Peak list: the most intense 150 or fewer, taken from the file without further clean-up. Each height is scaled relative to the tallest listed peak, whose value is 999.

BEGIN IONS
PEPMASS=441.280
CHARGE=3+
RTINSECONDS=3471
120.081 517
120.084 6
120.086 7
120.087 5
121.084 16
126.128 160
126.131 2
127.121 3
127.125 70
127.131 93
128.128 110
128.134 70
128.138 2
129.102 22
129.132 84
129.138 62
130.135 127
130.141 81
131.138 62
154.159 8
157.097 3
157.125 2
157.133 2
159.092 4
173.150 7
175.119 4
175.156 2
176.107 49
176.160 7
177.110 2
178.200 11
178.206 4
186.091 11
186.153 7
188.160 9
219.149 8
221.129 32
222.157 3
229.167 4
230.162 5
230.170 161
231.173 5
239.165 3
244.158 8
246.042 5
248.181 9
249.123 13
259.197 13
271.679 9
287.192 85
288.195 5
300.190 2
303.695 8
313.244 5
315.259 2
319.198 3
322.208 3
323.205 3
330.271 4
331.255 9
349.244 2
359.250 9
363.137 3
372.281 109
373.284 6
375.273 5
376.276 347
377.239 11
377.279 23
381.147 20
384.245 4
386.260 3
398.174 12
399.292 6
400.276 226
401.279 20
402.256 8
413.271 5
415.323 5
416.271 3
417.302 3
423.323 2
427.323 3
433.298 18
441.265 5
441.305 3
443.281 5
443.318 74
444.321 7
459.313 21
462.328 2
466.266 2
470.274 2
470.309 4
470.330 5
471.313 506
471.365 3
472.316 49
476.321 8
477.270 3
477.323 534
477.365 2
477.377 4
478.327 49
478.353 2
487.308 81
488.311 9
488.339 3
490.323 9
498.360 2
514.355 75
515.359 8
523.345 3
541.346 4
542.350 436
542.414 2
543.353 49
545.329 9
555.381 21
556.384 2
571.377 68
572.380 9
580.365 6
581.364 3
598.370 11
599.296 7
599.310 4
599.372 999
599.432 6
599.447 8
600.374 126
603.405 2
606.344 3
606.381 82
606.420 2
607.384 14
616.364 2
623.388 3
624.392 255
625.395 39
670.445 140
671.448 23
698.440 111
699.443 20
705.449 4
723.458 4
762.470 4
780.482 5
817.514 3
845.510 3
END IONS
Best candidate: (tmt)-GLAAGVFTK(tmt)
Conf.: confident, 99%
Could also be: none in contention
Modified residues: a TMT 6/10/11-plex tag on the N-terminus and a TMT 6/10/11-plex tag on K9 | Molecular formula: C56[13C]8H106N12[15N]2O15 | Theoretical neutral mass: 1320.8171 Da | Share of listed intensity explained: 91% | Bond coverage: 8 of 8 | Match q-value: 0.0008 | Protein match: Aldehyde dehydrogenase, cytosolic 1 (Aldh1a7, O35945) | Residues: 427-435 | Taxon: Mus musculus | Precursor neutral mass: 1320.818 Da | Stretches of unproven order: none
Annotation: b_5 at 599.372 | y_2 at 477.323 | F immonium at 120.081 | b_3 at 471.313 | b_4 at 542.350 | y_1 at 376.276 | y_3 at 624.392 | b_2 at 400.276 | whole tag at 230.170 | reporter ion at 126.128 | a_6 at 670.445 | reporter ion at 130.135 | b_5 M+1 at 600.374 | b_6 at 698.440 | reporter ion at 128.128 | a_2 at 372.281 | reporter ion at 127.131 | b_1 at 287.192 | reporter ion at 129.132 | y_3-H2O at 606.381 | reporter ion at 130.141 | a_4 at 514.355 | a_3 at 443.318 | reporter ion at 127.125 | reporter ion at 128.134 | a_5 at 571.377 | reporter ion at 129.138 | reporter ion at 131.138 | b_4 M+1 at 543.353 | b_3 M+1 at 472.316 | y_2 M+1 at 478.327 | y_3 M+1 at 625.395 | FT-CO internal at 221.129 | y_1 M+1 at 377.279 | a_6 M+1 at 671.448 | GV-CO internal at 129.102 | y_2-H2O at 459.313 | b_6 M+1 at 699.443 | b_2 M+1 at 401.279 | y_3-H2O M+1 at 607.384 | FT internal at 249.123 | a_1 at 259.197 | a_5 M+1 at 572.380 | y_1-NH3 at 359.250 | y_3-H2O++ at 303.695 | a_4 M+1 at 515.359 | a_3 M+1 at 444.321 | a_2 M+1 at 373.284 | whole tag M+1 at 231.173 | y_2-H2O++ at 230.162 | y_5 at 780.482 | b_1 M+1 at 288.195 | y_5-H2O at 762.470 | y_4-H2O at 705.449 | y_4 at 723.458 | a_7 at 817.514 | b_7 at 845.510 | GV internal at 157.097 | reporter ion at 127.121 | y_2++ at 239.165 | reporter ion at 126.131 | reporter ion at 128.138

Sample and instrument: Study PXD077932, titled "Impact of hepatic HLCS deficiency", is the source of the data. Taxonomy: Mus musculus. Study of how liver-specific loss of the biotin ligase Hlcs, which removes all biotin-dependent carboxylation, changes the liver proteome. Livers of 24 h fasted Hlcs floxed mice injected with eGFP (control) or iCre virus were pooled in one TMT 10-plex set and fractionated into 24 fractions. Conditions of this sample: run type: fraction series; material: liver; genotype: Hlcs floxed; time: 24 h fasted; tmt mix: eGFP-injected control and iCre-injected Hlcs liver knockout; fraction: 12. Digestion protease: trypsin. Instrument used: Orbitrap Fusion Lumos. Fragmentation used: HCD.